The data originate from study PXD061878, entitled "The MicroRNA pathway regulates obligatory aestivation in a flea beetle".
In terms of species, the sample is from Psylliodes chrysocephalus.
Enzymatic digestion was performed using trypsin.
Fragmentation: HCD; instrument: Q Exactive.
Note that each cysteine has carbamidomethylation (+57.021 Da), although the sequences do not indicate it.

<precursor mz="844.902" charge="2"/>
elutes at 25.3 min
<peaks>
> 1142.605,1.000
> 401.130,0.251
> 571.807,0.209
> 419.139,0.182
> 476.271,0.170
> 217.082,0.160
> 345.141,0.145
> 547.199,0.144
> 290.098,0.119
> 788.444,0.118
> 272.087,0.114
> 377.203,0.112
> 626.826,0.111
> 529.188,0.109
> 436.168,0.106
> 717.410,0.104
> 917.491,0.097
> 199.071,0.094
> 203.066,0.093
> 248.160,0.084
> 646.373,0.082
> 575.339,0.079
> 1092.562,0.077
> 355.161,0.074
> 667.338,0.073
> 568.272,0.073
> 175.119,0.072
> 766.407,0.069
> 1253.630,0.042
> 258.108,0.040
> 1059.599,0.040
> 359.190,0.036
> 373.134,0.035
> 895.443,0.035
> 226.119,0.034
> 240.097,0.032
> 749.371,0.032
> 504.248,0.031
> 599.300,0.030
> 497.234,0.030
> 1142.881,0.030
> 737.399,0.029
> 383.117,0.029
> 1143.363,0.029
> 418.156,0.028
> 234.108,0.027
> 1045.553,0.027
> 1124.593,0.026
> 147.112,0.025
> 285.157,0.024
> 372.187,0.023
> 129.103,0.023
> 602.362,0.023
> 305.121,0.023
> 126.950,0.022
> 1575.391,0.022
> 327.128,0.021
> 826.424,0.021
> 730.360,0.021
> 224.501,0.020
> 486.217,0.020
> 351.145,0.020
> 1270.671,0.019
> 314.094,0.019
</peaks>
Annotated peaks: y1 +K at 147.112, y2 +T at 248.160, y3 +E at 377.203, y4 +V at 476.271, y5 +V at 575.339, y6 +A at 646.373, y7 +A at 717.410, y8 +A at 788.444, y9 +E at 917.491, y10 +Q at 1045.553, y11 +P at 1142.605, y11^2 at 571.807, y12 +Q at 1270.671, b2 +SD at 203.066, b3 +S at 290.098, b4 +E at 419.139, b5 +Q at 547.199, y1-H2O at 129.103, y3-H2O at 359.190, y11-H2O at 1124.593, y12-NH3 at 1253.630, y12-H2O^2 at 626.826, b3-H2O at 272.087, b4-H2O at 401.130, b5-H2O at 529.188, SE-H2O internal at 199.071, SE internal at 217.082, QP internal at 226.119, EQ-H2O internal at 240.097, EQ internal at 258.108, SEQ-H2O internal at 327.128, SEQ internal at 345.141, EQP internal at 355.161, PQEAA internal at 497.234, PQEAAA internal at 568.272
Call: SDSEQPQEAAAVVETK 99%
Mods: none
Formula: C69H113N19O30
Monoisotopic mass: 1687.7901 Da
Matched intensity: 80%
Cleavages seen: 14 of 15
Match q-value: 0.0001
Source protein: Maternal protein exuperantia (PSYICH_LOCUS9184, A0A9P0GGP8)
Precursor neutral mass: 1687.789 Da
Order not fixed by the main ion series: S1-D2